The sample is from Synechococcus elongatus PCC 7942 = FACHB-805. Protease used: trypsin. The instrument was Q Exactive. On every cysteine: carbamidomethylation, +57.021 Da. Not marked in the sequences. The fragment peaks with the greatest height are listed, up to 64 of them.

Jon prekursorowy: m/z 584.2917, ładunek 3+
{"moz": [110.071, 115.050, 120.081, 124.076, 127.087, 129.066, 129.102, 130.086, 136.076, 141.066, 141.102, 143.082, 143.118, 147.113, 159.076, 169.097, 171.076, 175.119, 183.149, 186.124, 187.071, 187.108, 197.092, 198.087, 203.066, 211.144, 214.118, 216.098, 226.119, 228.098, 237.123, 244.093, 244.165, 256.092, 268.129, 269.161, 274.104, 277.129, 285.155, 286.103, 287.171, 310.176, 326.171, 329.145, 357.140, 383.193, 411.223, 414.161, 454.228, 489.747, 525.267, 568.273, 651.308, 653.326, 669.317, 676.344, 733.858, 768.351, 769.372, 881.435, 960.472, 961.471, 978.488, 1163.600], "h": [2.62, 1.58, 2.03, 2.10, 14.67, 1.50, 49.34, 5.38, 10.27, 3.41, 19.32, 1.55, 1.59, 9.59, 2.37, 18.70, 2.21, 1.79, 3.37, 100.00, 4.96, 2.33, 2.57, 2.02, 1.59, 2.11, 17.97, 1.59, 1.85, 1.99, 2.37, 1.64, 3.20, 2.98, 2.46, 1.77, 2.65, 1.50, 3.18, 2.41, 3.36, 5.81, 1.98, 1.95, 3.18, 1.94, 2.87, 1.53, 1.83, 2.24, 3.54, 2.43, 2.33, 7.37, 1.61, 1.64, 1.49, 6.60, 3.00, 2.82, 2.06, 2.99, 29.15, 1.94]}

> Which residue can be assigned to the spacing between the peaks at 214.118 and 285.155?
The gap amounts to 71.037; the matching residue is alanine (A) at residue mass 71.037.

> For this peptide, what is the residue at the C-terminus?
Lysine, symbol K.

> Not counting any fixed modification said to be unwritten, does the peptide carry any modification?
Modifications to report: none.

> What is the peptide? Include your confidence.
NVADSTGKPLDGANTYK, 0.99

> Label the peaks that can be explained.
y1: 147.113
y2: 310.176
y3: 411.223
y4: 525.267
y6: 653.326
y7: 768.351
y8: 881.435
y9: 978.488
y9^2+: 489.747
y11: 1163.600
y13^2+: 676.344
y14^2+: 733.858
y15^2+: 769.372
b2: 214.118
b3: 285.155
y1-H2O: 129.102
y1-NH3: 130.086
y9-H2O: 960.472
b2-NH3: 197.092
b3-NH3: 268.129
a2: 186.124
int GA: 129.066
int TG-H2O: 141.066
int TG: 159.076
int PL-CO: 183.149
int AD: 187.071
int NT-H2O: 198.087
int DS: 203.066
int PL: 211.144
int NT: 216.098
int DGA: 244.093
int ADS-H2O: 256.092
int TGK-H2O: 269.161
int ADS: 274.104
int TGK: 287.171
int PLD: 326.171
int PLDG: 383.193
int PLDGA: 454.228
int PLDGAN: 568.273
imm(Y): 136.076

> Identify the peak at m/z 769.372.
The ion at m/z 769.372 is y15^2+, corresponding to the last 15 residues (ADSTGKPLDGANTYK), charge 2+.